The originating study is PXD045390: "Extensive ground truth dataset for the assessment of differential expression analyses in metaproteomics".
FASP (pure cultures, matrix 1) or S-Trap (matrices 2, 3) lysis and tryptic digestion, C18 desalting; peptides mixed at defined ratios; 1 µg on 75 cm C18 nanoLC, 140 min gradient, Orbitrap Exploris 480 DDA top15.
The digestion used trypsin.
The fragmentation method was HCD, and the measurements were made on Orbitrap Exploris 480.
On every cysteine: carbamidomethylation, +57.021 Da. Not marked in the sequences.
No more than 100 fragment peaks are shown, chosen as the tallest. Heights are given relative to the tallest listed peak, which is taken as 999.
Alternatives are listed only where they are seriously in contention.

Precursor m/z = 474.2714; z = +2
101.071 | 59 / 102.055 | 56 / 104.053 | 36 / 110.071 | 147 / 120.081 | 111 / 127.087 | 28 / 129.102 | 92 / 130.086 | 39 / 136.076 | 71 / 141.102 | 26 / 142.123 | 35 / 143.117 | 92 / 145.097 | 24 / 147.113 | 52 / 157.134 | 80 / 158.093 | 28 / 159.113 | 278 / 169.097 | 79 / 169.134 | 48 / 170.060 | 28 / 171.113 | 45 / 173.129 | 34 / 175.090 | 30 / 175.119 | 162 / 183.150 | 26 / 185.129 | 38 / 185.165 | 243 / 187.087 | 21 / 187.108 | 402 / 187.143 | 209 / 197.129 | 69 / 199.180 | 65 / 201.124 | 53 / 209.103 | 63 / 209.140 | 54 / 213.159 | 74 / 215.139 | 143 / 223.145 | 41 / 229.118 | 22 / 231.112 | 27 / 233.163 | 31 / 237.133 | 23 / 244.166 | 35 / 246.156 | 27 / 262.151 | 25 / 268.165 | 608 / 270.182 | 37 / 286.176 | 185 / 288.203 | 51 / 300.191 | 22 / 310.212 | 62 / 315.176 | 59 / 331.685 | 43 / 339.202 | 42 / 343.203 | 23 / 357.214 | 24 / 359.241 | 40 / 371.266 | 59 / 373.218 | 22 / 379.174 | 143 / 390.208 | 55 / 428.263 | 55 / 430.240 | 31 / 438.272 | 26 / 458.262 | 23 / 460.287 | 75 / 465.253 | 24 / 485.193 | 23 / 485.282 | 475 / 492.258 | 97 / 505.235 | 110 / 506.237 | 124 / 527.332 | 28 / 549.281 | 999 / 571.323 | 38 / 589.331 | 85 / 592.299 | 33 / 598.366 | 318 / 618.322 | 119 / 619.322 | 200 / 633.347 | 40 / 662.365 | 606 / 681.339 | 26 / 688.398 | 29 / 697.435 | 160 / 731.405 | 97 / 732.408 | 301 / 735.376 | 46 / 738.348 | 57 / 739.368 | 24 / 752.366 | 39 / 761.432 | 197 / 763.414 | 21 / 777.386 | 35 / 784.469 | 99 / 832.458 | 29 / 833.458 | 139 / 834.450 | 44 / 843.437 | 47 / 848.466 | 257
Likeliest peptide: VSVIGIGM(+15.99)R
Assignment confidence: 99%
Modifications: oxidation on M8 | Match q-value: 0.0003 | Precursor neutral mass: 946.528 Da | Residues whose order the peaks leave open: G7-M8
Explained peaks:
ion	m/z
imm(M)	104.053
internal IG-CO	143.117
y(1)-NH3	158.093
a(2)	159.113
b(2)-H2O	169.097
internal IG	171.113
y(1)	175.119
internal VI-CO	185.165
b(2)	187.108
internal VI	213.159
b(3)-H2O	268.165
internal VIG	270.182
b(3)	286.176
internal SVI	300.191
y(3)-CH4SO	315.176
y(6)^2	331.685
internal SVIG	357.214
y(3)	379.174
y(4)-CH4SO	428.263
b(5)-H2O	438.272
y(5)-CH4SO	485.282
y(4)	492.258
y(5)	549.281
y(6)-CH4SO	598.366
y(6)	662.365
y(7)-CH4SO	697.435
y(7)	761.432
y(8)-CH4SO	784.469
y(8)	848.466